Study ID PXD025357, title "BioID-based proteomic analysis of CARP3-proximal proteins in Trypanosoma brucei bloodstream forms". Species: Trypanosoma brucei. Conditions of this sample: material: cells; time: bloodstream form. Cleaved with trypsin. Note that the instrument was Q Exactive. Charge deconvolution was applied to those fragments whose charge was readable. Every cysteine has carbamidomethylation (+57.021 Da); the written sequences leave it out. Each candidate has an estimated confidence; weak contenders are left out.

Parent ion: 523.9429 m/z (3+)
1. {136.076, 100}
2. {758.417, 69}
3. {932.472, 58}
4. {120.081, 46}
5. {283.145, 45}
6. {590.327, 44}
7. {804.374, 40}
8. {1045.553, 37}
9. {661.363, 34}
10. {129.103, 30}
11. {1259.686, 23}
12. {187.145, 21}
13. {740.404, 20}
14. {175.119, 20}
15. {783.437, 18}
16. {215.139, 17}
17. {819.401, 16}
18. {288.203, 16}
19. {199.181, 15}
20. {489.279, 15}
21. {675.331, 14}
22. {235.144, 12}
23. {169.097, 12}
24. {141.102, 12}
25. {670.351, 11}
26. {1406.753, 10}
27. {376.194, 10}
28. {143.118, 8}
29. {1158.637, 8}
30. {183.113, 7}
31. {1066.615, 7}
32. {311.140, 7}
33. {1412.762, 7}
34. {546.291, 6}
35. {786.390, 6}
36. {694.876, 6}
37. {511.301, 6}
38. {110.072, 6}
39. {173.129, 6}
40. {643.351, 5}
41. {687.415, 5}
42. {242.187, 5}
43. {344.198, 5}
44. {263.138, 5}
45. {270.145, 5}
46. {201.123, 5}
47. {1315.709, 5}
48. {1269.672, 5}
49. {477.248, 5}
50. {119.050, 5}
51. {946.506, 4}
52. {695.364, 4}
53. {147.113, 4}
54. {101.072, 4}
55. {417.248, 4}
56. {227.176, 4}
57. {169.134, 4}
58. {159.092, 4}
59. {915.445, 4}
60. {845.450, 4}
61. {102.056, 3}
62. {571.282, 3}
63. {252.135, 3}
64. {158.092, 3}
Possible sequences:
* YFTLLKEEEELR, probability 99%
Mods: none; Calculated mass: 1568.8086 Da; Precursor mass error: -1.1 ppm; Bonds covered: 11 of 11; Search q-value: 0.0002; Source protein: Uncharacterized protein (Tb11.01.6740, Q381S5); Protein's organism: Trypanosoma brucei; Measured neutral mass: 1568.807 Da; Order not shown by the fragments: none
Marked peaks: y1 = 175.119, y2 = 288.203, y3 = 417.248, y4 = 546.291, y5 = 675.331, y6 = 804.374, y7 = 932.472, y8 = 1045.553, y9 = 1158.637, y10 = 1259.686, y11 = 1406.753, b2 = 311.140, y1-NH3 = 158.092, y7-NH3 = 915.445, y11-H2O^2+ = 694.876, y11-NH3^2+ = 695.364, a2 = 283.145, internal TL-CO = 187.145, internal LL-CO = 199.181, internal TL = 215.139, internal LL = 227.176, internal LK = 242.187, imm. E = 102.056, imm. F = 120.081, imm. Y = 136.076